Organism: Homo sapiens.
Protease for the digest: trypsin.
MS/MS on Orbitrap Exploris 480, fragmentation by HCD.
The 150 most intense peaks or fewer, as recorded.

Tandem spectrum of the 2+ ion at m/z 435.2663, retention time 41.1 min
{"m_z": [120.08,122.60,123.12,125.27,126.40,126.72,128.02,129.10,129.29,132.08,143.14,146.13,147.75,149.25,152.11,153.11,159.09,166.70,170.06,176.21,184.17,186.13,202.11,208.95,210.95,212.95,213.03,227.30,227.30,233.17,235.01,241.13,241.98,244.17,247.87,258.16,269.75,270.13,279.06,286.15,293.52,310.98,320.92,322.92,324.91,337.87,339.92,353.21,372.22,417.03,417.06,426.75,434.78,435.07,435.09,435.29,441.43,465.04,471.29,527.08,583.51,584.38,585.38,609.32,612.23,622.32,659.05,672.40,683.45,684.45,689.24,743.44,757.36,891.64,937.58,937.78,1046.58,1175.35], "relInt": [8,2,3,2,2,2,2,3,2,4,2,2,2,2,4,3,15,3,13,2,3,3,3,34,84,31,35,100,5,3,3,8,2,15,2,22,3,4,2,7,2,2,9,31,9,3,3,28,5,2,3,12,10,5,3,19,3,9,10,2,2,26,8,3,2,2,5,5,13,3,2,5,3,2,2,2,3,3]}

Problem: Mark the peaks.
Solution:
129.10 y1-H2O
159.09 W immonium
244.17 y2
258.16 a2
286.15 b2
372.22 y4
426.75 parent-NH3++
471.29 y5
584.38 y6
585.38 y6 iso1
683.45 y7
684.45 y7 iso1

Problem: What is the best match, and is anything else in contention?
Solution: WVLVGAPK - near certain, 99%

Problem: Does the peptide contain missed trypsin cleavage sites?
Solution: No.

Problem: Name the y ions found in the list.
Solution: y2, y4, y5, y6 and y7.